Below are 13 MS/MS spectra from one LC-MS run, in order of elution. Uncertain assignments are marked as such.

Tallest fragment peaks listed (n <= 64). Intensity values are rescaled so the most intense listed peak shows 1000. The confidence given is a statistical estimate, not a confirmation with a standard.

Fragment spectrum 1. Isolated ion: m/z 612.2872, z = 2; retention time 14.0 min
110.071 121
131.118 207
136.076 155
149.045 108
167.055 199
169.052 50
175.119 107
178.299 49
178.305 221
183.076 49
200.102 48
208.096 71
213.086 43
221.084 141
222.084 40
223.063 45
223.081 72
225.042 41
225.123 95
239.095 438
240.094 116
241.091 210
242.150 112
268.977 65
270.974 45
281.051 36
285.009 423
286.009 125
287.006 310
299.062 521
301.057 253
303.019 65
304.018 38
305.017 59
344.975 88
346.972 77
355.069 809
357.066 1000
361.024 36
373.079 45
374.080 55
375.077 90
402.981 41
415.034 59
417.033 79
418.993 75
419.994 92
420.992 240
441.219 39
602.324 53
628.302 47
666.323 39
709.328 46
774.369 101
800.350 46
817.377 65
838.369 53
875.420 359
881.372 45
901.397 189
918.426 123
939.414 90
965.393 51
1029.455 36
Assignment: LQTGDEM(ox)SK(carb)R (long shot)
What each peak is: 918.426 -> y8-CH4SO; 242.150 -> b2; 175.119 -> y1; 225.123 -> b2-NH3; 817.377 -> y7-CH4SO; 965.393 -> y8-NH3; 709.328 -> y5; 881.372 -> y7

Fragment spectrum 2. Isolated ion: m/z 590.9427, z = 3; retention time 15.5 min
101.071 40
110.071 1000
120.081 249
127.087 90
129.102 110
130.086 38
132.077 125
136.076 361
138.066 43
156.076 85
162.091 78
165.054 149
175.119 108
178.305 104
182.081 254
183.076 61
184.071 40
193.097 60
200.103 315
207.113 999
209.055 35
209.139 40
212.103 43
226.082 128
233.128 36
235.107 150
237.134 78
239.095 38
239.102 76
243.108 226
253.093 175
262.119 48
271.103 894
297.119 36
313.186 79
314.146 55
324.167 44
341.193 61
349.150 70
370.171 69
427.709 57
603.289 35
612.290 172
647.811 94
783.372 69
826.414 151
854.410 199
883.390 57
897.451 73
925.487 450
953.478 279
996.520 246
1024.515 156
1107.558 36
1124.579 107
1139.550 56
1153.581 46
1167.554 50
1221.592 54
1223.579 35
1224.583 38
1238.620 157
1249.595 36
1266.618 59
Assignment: SFNQAPSRPSSGGGAVHD (very likely)
Molecular formula: C73H111N25O27
Precursor error: -1.0 ppm
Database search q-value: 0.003
Protein: DnaJ homolog subfamily C member 10 (O3P69_013691, A0AAW0SR35)
Residues: 97-114
Protein's organism: Scylla paramamosain
Peptide ends: one end was not made by the enzyme
What each peak is: 110.071 -> Imm-H; 207.113 -> a2; 271.103 -> y2; 200.103 -> int QA; 120.081 -> Imm-F; 243.108 -> int NQ; 253.093 -> y2-H2O; 612.290 -> y13²⁺; 235.107 -> b2; 647.811 -> y14²⁺; 237.134 -> int VH; 349.150 -> b3; 370.171 -> y3; 341.193 -> int PSR; 883.390 -> y10; 314.146 -> int NQA; 262.119 -> int FN; 212.103 -> y4-H2O²⁺; 209.139 -> int VH-CO; 101.071 -> Imm-Q; 1224.583 -> y13 iso1; 1223.579 -> y13; 603.289 -> y13-H2O²⁺

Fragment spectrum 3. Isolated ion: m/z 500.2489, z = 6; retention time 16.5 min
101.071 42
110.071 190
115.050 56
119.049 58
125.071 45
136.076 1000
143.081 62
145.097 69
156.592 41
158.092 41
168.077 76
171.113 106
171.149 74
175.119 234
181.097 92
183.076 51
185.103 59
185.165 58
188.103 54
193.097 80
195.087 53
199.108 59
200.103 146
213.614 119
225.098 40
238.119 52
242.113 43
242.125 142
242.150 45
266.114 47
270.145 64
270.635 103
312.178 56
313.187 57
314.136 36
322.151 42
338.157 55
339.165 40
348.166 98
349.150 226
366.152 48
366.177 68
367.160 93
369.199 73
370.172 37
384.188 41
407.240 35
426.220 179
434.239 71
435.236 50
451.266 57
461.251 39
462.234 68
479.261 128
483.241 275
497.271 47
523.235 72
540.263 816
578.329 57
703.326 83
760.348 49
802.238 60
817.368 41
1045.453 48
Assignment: unassigned

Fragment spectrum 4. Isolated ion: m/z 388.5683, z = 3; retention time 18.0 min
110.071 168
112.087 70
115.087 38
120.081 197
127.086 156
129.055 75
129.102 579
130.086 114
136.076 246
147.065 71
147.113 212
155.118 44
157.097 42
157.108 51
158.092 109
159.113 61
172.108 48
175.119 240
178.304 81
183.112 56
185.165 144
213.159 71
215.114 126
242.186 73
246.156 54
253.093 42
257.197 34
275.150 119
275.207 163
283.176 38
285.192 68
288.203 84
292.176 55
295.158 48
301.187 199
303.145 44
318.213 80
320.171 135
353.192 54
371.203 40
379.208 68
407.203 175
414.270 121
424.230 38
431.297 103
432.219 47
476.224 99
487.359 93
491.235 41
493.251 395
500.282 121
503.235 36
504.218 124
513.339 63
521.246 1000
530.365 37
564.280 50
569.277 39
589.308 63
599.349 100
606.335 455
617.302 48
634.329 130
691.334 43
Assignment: RYSNIVLK(carb)K (likely)
What each peak is: 521.246 -> b4; 129.102 -> y1-H2O; 606.335 -> a5; 493.251 -> a4; 136.076 -> Imm-Y; 147.113 -> y1; 301.187 -> y2-NH3; 407.203 -> b3; 320.171 -> b2; 634.329 -> b5; 504.218 -> b4-NH3; 414.270 -> y3-NH3; 130.086 -> y1-NH3; 431.297 -> y3; 318.213 -> y2; 112.087 -> Imm-R-NH3; 379.208 -> a3; 513.339 -> y4-NH3; 292.176 -> a2; 617.302 -> b5-NH3; 303.145 -> b2-NH3; 530.365 -> y4; 503.235 -> b4-H2O

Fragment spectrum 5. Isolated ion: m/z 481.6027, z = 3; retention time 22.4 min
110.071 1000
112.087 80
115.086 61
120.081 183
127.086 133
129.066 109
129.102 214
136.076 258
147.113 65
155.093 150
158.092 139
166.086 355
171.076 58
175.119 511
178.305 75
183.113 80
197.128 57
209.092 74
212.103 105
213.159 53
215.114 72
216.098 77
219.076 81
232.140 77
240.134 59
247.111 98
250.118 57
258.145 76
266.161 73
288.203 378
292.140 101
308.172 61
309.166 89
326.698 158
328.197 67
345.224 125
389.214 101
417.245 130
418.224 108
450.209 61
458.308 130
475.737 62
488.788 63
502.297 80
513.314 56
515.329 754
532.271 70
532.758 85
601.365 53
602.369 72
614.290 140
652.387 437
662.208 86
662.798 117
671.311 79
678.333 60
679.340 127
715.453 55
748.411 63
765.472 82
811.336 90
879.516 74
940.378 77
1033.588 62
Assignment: HK(carb)TGPNLHGLIGR (likely); else (carb)-HKTGPNLHGLIGR (long shot)
Localization is not certain.
Protein: Cytochrome c domain-containing protein (O3P69_010284, A0AAW0TSK0)
Residues: 182-194
Protein's organism: Scylla paramamosain
What each peak is for the leading candidate: 110.071 -> Imm-H; 515.329 -> y5; 175.119 -> y1; 652.387 -> y6; 326.698 -> y6²⁺; 158.092 -> y1-NH3; 458.308 -> y4; 345.224 -> y3; 212.103 -> int PN; 292.140 -> b2-NH3; 309.166 -> b2; 765.472 -> y7; 112.087 -> Imm-R-NH3; 232.140 -> y2; 879.516 -> y8; 215.114 -> y2-NH3; 328.197 -> y3-NH3; 488.788 -> y9²⁺; 1033.588 -> y10; 308.172 -> int LHG; 450.209 -> b4-NH3; 678.333 -> b6

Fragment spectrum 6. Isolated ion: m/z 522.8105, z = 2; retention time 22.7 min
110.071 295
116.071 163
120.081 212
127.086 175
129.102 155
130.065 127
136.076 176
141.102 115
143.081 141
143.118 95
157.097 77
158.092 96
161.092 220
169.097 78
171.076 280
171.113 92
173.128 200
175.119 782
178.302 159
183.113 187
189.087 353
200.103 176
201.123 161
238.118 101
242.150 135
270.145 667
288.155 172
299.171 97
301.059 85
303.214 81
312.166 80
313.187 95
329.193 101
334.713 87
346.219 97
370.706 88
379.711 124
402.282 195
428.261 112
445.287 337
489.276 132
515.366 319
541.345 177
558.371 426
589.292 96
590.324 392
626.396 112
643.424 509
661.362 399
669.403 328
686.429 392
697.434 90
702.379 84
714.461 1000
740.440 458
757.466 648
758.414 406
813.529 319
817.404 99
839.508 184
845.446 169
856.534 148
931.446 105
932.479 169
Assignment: STVAQIVK(carb)R (very likely)
Molecular formula: C44H81N15O14
Precursor error: -2.2 ppm
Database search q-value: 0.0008
Protein: ATP synthase subunit alpha (O3P69_017724, A0AAW0SJ94)
Residues: 251-259
Protein's organism: Scylla paramamosain
What each peak is: 175.119 -> y1; 270.145 -> b3-H2O; 757.466 -> y6; 740.440 -> y6-NH3; 558.371 -> y4; 686.429 -> y5; 189.087 -> b2; 445.287 -> y3; 669.403 -> y5-NH3; 171.076 -> b2-H2O; 161.092 -> a2; 173.128 -> int TV-CO; 183.113 -> int TV-H2O; 839.508 -> y7-NH3; 541.345 -> y4-NH3; 200.103 -> int AQ; 288.155 -> b3; 201.123 -> int TV; 856.534 -> y7; 242.150 -> int QI; 428.261 -> y3-NH3; 329.193 -> y2-NH3; 346.219 -> y2; 299.171 -> int VAQ; 158.092 -> y1-NH3; 313.187 -> int AQI; 143.118 -> int VA-CO; 171.113 -> int VA

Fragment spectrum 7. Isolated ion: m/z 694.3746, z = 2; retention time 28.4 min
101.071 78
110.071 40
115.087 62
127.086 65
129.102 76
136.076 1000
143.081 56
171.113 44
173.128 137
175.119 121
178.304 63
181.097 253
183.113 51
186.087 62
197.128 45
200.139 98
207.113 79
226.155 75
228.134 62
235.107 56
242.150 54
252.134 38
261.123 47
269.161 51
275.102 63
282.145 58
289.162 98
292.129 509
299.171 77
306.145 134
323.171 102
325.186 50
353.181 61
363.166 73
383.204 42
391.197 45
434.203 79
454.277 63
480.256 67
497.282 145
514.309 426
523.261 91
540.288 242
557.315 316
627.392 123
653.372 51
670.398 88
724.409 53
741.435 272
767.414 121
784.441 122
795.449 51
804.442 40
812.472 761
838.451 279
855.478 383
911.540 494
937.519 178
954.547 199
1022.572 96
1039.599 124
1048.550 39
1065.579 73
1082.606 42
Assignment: AAYQVANLPK(carb)GGR (likely)
What each peak is: 136.076 -> Imm-Y; 292.129 -> int YQ; 855.478 -> y8; 557.315 -> y5; 838.451 -> y8-NH3; 540.288 -> y5-NH3; 954.547 -> y9; 937.519 -> y9-NH3; 306.145 -> b3; 784.441 -> y7; 175.119 -> y1; 767.414 -> y7-NH3; 200.139 -> int QV-CO; 289.162 -> y3; 670.398 -> y6; 434.203 -> b4; 207.113 -> int AY-CO; 101.071 -> Imm-Q; 299.171 -> int QVA; 1065.579 -> y10-NH3; 363.166 -> int AYQ; 186.087 -> int AN; 228.134 -> int QV; 115.087 -> a2; 143.081 -> b2; 235.107 -> int AY; 269.161 -> int PK(carb); 653.372 -> y6-NH3; 325.186 -> int NLP; 391.197 -> int YQV; 171.113 -> int VA; 1082.606 -> y10; 383.204 -> int PK(carb)GG

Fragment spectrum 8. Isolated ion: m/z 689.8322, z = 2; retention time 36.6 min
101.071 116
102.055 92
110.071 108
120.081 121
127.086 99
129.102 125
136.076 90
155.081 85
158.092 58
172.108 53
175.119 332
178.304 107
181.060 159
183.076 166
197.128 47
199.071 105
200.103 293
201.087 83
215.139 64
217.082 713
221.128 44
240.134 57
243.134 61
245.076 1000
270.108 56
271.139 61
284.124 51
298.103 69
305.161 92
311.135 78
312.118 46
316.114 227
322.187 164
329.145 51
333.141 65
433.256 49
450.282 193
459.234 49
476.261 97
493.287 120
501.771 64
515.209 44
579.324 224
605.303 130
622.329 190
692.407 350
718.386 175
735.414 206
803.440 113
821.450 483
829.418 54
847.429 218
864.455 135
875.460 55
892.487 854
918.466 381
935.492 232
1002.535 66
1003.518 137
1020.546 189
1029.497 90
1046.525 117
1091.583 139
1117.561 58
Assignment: DEAQAEIEK(carb)FR (likely)
What each peak is: 245.076 -> b2; 217.082 -> a2; 918.466 -> y7-NH3; 175.119 -> y1; 200.103 -> int AQ; 935.492 -> y7; 316.114 -> b3; 847.429 -> y6-NH3; 735.414 -> y5; 622.329 -> y4; 718.386 -> y5-NH3; 183.076 -> int EA-H2O; 322.187 -> y2; 864.455 -> y6; 605.303 -> y4-NH3; 120.081 -> Imm-F; 493.287 -> y3; 1046.525 -> y8-NH3; 101.071 -> Imm-Q; 476.261 -> y3-NH3; 102.055 -> Imm-E; 305.161 -> y2-NH3; 201.087 -> int EA; 311.135 -> int EAQ-H2O; 298.103 -> b3-H2O; 215.139 -> int EI-CO; 243.134 -> int EI; 271.139 -> int AQA; 1117.561 -> y9-NH3; 158.092 -> y1-NH3; 172.108 -> int AQ-CO; 329.145 -> int EAQ; 515.209 -> b5

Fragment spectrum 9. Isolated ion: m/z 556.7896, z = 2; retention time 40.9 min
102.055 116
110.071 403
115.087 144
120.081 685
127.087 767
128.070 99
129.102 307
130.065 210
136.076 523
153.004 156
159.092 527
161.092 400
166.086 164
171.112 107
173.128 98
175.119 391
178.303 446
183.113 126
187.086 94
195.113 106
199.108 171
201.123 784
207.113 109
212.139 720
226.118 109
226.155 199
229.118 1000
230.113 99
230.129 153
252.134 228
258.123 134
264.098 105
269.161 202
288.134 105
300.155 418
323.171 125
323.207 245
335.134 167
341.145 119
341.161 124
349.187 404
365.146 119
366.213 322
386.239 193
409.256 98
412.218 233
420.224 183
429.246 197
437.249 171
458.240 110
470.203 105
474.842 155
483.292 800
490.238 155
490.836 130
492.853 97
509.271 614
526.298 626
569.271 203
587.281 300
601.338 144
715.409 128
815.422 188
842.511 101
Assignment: VEAWTPPK(carb)AA (very likely)
Molecular formula: C51H77N13O15
Precursor error: -1.4 ppm
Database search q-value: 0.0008
Protein: NADH dehydrogenase [ubiquinone] 1 alpha subcomplex subunit 12 (O3P69_009605, A0AAW0SU73)
Residues: 131-140
Protein's organism: Scylla paramamosain
What each peak is: 229.118 -> b2; 201.123 -> a2; 526.298 -> y5; 509.271 -> y5-NH3; 159.092 -> Imm-W; 300.155 -> b3; 161.092 -> y2; 366.213 -> int PPK(carb); 587.281 -> b5; 412.218 -> y4-NH3; 569.271 -> b5-H2O; 429.246 -> y4; 437.249 -> int PPK(carb)A; 102.055 -> Imm-E

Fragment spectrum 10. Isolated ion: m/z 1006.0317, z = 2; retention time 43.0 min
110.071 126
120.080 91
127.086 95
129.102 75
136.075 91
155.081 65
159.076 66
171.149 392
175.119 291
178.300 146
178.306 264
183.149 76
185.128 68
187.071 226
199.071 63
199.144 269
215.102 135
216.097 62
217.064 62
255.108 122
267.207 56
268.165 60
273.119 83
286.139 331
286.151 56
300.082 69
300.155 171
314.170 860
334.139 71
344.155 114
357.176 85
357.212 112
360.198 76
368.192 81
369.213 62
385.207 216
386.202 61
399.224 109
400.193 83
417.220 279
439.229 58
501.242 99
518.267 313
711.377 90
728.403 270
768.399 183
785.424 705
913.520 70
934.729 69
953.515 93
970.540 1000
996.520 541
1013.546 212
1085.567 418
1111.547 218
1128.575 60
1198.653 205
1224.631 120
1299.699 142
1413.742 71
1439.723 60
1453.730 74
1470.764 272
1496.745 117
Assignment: unidentified

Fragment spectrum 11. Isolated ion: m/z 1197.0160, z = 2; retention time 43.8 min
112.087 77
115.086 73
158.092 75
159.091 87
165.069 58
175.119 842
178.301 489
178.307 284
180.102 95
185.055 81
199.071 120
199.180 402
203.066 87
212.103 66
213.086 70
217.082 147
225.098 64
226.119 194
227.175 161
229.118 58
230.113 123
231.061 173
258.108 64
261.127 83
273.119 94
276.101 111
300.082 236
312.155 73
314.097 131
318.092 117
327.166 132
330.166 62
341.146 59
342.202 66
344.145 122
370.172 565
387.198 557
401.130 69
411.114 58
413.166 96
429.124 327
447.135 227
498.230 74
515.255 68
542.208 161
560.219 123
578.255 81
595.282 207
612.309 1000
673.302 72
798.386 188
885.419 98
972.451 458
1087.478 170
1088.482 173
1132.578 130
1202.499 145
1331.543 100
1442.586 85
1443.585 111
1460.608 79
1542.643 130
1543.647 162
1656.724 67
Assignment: IIDDSEIM(ox)QEDDSSWPQPDR selected as M+1 (near certain)
Molecular formula: C99H150N26O41S
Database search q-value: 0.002
Protein: Mago nashi (O3P69_017646, A0AAW0TY34)
Residues: 63-82
Protein's organism: Scylla paramamosain
What each peak is: 612.309 -> y5; 175.119 -> y1; 370.172 -> y3-NH3; 387.198 -> y3; 972.451 -> y8; 199.180 -> a2; 300.082 -> int DDS-H2O; 447.135 -> int DDSE; 595.282 -> y5-NH3; 226.119 -> int PQ; 798.386 -> y6; 231.061 -> int DD; 1088.482 -> y9 iso1; 1087.478 -> y9; 1543.647 -> y13-CH4SO iso1; 227.175 -> b2; 217.082 -> int SE; 1202.499 -> y10; 1542.643 -> y13-CH4SO; 230.113 -> int QE-CO; 344.145 -> int IDD; 199.071 -> int SE-H2O; 318.092 -> int DDS; 276.101 -> int M(ox)Q; 1443.585 -> y12-NH3 iso1; 1331.543 -> y11; 885.419 -> y7; 273.119 -> y2-NH3; 159.091 -> Imm-W; 203.066 -> int DS; 1442.586 -> y12-NH3; 261.127 -> int IM(ox); 185.055 -> int DS-H2O; 112.087 -> Imm-R-NH3; 158.092 -> y1-NH3; 498.230 -> y4-NH3; 312.155 -> int SEI-H2O; 673.302 -> b6; 213.086 -> int PD; 515.255 -> y4; 342.202 -> b3; 258.108 -> int QE; 330.166 -> int SEI; 341.146 -> int QPD; 229.118 -> int ID

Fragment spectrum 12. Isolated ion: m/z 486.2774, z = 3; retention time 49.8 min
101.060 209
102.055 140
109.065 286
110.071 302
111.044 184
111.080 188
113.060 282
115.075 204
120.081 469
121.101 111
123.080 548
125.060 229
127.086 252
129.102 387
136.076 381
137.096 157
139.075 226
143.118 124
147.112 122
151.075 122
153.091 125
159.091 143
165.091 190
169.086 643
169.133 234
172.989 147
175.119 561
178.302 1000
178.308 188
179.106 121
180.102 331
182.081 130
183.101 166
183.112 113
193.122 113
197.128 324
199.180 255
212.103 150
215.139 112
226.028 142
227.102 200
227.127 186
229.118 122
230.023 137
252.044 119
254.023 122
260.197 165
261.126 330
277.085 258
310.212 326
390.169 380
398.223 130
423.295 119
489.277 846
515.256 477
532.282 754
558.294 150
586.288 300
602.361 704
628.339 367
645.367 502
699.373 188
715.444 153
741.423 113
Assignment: LM(ox)EPVLLLGK(carb)ER (very likely)
Molecular formula: C64H113N17O19S
Precursor error: -1.1 ppm
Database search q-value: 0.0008
What each peak is: 532.282 -> y4; 175.119 -> y1; 645.367 -> y5; 515.256 -> y4-NH3; 390.169 -> b3; 628.339 -> y5-NH3; 261.126 -> b2; 310.212 -> int PVL; 197.128 -> b2-CH4SO; 586.288 -> b5; 699.373 -> b6; 558.294 -> a5; 102.055 -> Imm-E; 423.295 -> int PVLL; 741.423 -> y6-NH3

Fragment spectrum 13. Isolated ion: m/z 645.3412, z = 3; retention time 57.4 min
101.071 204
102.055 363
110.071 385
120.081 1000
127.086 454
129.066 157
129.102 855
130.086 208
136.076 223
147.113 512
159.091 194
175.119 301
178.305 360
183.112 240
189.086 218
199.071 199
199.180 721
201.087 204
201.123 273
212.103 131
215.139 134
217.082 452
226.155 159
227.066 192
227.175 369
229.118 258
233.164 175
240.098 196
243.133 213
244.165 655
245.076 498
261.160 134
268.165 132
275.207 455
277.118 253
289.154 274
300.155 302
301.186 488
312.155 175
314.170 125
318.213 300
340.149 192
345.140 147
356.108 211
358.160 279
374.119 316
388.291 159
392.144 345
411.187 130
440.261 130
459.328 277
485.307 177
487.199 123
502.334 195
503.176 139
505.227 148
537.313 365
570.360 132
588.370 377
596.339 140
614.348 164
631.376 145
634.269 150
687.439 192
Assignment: no reliable match

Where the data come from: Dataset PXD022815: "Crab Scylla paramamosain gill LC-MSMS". The sample was obtained from Scylla paramamosain. The protease here was trypsin. Fragmentation was carried out by HCD, with Orbitrap Fusion Lumos as the instrument.